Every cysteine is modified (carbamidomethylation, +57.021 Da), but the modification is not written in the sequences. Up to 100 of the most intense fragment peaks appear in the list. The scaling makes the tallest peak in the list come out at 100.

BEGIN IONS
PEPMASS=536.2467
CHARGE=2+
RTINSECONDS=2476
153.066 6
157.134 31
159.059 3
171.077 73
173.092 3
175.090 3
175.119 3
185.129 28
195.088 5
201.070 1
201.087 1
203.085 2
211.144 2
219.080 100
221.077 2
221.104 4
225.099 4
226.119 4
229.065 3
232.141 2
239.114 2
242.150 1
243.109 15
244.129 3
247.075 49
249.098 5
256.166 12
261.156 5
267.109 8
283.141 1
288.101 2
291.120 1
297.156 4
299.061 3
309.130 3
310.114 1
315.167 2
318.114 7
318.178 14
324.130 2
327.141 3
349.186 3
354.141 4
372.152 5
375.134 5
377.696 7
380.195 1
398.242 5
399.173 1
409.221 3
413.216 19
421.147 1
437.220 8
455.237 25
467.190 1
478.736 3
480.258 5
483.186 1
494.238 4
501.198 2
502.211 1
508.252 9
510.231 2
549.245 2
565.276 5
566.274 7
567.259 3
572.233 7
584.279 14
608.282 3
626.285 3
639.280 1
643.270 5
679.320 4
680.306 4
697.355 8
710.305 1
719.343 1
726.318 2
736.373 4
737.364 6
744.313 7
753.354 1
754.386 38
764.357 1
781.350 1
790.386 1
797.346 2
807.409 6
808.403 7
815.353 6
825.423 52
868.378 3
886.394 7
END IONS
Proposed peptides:
1. DMAGLEHGNK 99%
Modifications: none; Chemical formula: C43H70N14O16S; Calculated monoisotopic mass: 1070.4815 Da; Mass error: -2.5 ppm; Explained intensity: 55%; Bond coverage: 8 of 9; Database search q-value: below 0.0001; Protein: Uncharacterized protein (SPO1034, Q5LUL9); Residues: 191-200; Stretches of unproven order: N9-K10
Explained peaks:
- 175.090: int(MA-CO)
- 195.088: int(HG)
- 203.085: int(MA)
- 219.080: a2
- 229.065: b2-H2O
- 239.114: int(EH-CO)
- 242.150: int(AGL)
- 244.129: y2-NH3
- 247.075: b2
- 249.098: int(EH-H2O)
- 261.156: y2
- 267.109: int(EH)
- 309.130: int(HGN)
- 318.114: b3
- 318.178: y3
- 324.130: int(EHG)
- 349.186: y6²⁺
- 375.134: b4
- 377.696: y7²⁺
- 380.195: int(LEH)
- 413.216: y8²⁺
- 455.237: y4
- 478.736: y9²⁺
- 566.274: y5-H2O
- 567.259: y5-NH3
- 584.279: y5
- 736.373: y7-H2O
- 737.364: y7-NH3
- 754.386: y7
- 807.409: y8-H2O
- 808.403: y8-NH3
- 825.423: y8
Likely co-fragmented peptide: ALAATAAEEHS/2 at m/z 535.76, with b2 185.129, y2 243.109, b3 256.166, y3 372.152, y4 501.198, y5 572.233, y6 643.270, y7 744.313, y8 815.353, y9 886.394

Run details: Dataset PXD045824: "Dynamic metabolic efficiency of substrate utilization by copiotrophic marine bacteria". The study covers Alteromonas macleodii and Ruegeria pomeroyi DSS-3. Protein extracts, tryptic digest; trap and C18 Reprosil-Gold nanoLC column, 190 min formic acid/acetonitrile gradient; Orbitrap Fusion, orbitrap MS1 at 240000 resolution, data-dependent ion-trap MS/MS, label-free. Protein cleavage by trypsin. Measured on Orbitrap Fusion.